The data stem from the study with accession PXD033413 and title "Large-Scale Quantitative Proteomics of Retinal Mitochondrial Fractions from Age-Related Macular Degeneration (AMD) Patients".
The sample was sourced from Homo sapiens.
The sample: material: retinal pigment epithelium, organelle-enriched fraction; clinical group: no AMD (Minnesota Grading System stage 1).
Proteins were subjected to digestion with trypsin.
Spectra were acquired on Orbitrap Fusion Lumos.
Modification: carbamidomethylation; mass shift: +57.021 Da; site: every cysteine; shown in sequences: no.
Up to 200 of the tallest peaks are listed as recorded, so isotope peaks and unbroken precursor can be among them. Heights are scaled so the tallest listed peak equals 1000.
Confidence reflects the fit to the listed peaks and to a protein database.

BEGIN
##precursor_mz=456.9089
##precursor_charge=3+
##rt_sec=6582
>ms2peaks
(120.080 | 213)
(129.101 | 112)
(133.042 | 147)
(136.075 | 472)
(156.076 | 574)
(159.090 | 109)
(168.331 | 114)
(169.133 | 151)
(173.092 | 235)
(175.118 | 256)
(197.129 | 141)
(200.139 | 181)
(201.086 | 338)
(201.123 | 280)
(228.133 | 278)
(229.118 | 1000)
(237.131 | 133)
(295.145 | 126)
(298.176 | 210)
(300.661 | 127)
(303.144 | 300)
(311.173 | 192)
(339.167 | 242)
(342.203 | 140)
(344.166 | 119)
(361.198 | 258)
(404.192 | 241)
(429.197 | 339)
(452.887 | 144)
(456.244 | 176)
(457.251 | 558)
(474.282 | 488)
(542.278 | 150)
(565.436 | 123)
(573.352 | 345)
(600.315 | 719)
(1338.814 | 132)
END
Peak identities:
600.315 → y5
156.076 → y1
429.197 → b4
201.086 → b2
303.144 → y2
404.192 → y3
173.092 → a2
120.080 → imm(F)
298.176 → internal PVT
456.244 → internal VEIN
542.278 → b5
342.203 → internal VEI
300.661 → y5^2
Candidate: AEVEINIPVTFH
Match confidence: almost certain
Modifications: none | Molecular formula: C63H97N15O19 | Calculated mass: 1367.7085 Da | Precursor error: -2.7 ppm | Intensity explained: 38% | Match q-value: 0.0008 | Protein: Retinoid isomerohydrolase (RPE65, Q16518) | Protein positions: 516-527 | Protein's organism: Homo sapiens | Termini: one end was not made by the enzyme | Order taken from the database: A1-E2, V3-E4, N6-I7, P8-V9